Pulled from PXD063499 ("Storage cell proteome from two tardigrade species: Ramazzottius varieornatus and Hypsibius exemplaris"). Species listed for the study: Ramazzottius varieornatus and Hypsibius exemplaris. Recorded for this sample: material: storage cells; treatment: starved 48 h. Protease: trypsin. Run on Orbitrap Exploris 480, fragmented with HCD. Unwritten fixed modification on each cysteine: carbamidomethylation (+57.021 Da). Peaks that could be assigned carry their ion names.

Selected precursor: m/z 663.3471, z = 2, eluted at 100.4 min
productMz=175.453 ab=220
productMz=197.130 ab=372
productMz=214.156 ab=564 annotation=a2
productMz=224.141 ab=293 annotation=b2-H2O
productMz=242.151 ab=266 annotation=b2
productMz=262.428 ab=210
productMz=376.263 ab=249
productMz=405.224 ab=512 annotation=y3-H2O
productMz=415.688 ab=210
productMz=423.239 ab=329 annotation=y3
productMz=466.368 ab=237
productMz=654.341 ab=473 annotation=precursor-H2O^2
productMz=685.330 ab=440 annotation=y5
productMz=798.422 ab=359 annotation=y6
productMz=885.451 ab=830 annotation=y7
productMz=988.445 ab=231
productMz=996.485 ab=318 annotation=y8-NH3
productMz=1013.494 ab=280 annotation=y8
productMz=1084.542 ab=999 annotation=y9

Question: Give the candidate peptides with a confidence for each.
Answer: {"QLAQSLFDFTR": 0.99}

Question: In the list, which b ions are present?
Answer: b2.

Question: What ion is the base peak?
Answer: m/z 1084.542 represents y9, namely the last 9 residues (AQSLFDFTR), charge 1+.

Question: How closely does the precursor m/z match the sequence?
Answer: The error is +1.6 ppm, given a calculated m/z of 663.3461.

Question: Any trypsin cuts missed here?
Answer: The peptide contains none.